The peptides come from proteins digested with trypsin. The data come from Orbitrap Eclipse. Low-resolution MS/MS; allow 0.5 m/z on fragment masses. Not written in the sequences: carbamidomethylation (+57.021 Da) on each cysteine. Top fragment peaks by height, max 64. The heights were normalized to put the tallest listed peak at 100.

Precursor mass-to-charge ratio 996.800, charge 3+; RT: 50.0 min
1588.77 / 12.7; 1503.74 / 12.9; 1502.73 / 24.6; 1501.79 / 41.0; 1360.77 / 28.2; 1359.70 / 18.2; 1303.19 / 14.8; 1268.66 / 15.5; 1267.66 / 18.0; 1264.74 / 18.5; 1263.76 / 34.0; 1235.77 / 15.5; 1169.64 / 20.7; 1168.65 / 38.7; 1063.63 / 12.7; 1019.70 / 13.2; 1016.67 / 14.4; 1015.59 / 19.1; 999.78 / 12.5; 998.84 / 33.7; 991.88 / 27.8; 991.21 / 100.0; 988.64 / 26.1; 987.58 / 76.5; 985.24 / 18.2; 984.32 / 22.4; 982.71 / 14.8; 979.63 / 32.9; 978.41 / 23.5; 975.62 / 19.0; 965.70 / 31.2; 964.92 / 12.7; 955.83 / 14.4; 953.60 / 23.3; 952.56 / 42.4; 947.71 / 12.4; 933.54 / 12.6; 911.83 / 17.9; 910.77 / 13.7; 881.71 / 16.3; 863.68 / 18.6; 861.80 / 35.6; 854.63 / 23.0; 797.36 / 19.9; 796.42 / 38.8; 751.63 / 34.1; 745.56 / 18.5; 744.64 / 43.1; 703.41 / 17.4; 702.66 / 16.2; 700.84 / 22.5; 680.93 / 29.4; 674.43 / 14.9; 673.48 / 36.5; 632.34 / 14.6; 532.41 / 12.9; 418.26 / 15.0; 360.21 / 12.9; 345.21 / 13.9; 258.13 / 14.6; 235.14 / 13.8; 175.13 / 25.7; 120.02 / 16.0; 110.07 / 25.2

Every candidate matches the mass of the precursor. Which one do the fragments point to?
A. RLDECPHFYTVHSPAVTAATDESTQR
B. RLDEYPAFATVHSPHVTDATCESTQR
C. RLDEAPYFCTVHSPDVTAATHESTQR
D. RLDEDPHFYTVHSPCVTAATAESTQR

B, which is RLDEYPAFATVHSPHVTDATCESTQR.

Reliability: 99%
Fragment assignments: {"110.07": "imm H", "175.13": "y1", "532.41": "b9^2", "632.34": "b11^2", "744.64": "b13^2", "751.63": "y13^2", "854.63": "y15-H2O^2", "861.80": "b15^2", "863.68": "y15^2", "952.56": "y8", "953.60": "y8 M+1", "975.62": "b8-NH3", "991.21": "parent-H2O^3", "998.84": "y18^2", "1063.63": "b9", "1168.65": "y10", "1169.64": "y10 M+1", "1235.77": "a11", "1263.76": "b11", "1264.74": "b11 M+1", "1267.66": "y11", "1268.66": "y11 M+1", "1501.79": "y13", "1502.73": "y13 M+1", "1588.77": "y14"}